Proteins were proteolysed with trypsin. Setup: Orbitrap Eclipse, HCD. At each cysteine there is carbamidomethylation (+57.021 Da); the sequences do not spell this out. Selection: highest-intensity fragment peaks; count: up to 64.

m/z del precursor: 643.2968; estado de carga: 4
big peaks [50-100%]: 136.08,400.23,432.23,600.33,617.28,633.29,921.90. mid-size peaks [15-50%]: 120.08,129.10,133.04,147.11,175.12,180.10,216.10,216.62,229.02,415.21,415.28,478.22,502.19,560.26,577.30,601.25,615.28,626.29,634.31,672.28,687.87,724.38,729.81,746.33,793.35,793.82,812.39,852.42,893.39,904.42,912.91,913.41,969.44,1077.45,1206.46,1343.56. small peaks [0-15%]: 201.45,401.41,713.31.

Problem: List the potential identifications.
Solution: QRFPAQGSIEIHEDSEEGCPQR
Match probability: 0.99

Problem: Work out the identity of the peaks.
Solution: [(400.23, "y3"), (600.33, "b5"), (617.28, "y5"), (432.23, "b3"), (921.90, "y16++"), (746.33, "y6"), (672.28, "y11++"), (1077.45, "b19-NH3++"), (1206.46, "y10"), (175.12, "y1"), (560.26, "y4"), (415.21, "b3-NH3"), (913.41, "y16-H2O++ isotope"), (133.04, "immonium C(cam)"), (216.62, "b3++"), (120.08, "immonium F"), (893.39, "y15++"), (904.42, "b16-NH3++"), (912.91, "y16-H2O++")]

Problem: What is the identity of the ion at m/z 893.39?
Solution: The ion y15++ accounts for m/z 893.39: the last 15 residues (SIEIHEDSEEGCPQR), charge 2+.